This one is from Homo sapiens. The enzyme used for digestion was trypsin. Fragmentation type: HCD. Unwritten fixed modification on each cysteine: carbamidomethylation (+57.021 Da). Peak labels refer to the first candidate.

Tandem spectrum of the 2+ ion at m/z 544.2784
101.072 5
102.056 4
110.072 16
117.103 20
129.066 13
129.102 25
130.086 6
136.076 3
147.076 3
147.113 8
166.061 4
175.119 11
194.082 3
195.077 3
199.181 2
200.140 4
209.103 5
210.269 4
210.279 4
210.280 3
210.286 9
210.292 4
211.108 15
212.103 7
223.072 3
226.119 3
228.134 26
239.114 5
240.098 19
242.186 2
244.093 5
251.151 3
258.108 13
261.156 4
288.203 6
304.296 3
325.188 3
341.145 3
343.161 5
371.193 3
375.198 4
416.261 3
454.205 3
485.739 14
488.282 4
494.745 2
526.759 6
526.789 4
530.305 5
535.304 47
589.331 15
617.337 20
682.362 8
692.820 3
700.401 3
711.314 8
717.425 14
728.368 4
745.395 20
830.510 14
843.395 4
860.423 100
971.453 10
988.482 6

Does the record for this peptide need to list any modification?
None to report.

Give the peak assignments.
y1 +R at 175.119, y2 +L at 288.203, y3 +Q at 416.261, y4 +N at 530.305, y5 +S at 617.337, y6 +Q at 745.395, y7 +D at 860.423, y8 +Q at 988.482, y8^2 at 494.745, b2 +VQ at 228.134, b3 +D at 343.161, y6-NH3 at 728.368, y7-NH3 at 843.395, y8-NH3 at 971.453, y8-H2O^2 at 485.739, b2-NH3 at 211.108, a2 at 200.140, internal QD at 244.093, immonium Q at 101.072

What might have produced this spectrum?
VQDQSNQLR
Match confidence: firm
Alternatives: n/a

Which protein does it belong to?
Zinc finger protein 544 (ZNF544, Q6NX49), residues 125 to 133.

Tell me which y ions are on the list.
y1, y2, y3, y4, y5, y6, y7 and y8.

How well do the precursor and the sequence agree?
By calculation the m/z is 544.2782, which means an error of +0.4 ppm.